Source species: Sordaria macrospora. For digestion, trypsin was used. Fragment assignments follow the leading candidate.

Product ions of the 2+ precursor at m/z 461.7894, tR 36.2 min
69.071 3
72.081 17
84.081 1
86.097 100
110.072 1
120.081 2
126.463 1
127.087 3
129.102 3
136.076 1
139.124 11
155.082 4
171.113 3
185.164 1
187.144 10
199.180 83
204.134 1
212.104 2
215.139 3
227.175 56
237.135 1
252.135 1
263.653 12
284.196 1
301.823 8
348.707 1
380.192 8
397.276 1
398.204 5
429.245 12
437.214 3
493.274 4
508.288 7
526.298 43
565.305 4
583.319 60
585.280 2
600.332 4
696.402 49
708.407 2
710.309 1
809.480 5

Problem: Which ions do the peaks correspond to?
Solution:
y2 +GK	204.13
y5 +LEH	583.32
y6 +L	696.40
y6(2+)	348.71
y7 +I	809.48
b2 +II	227.18
y1-18	129.10
y5-18	565.31
a2	199.18
internal-LEH	380.19
internal-LEHG	437.21
internal-LLEH	493.27
Imm-K-17	84.08
Imm-L/I	86.10
Imm-H	110.07

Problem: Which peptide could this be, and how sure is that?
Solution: IILLEHGK (confidence 0.98)

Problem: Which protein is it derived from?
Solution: Uncharacterized protein (SMACR_03399, A0A8S8ZQA2), residues 422 to 429.

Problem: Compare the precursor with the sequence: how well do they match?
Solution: The m/z should be 461.7897 in theory, so the error is -0.5 ppm.

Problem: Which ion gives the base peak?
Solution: m/z 86.097 represents Imm-L/I, namely the immonium ion of leucine or isoleucine.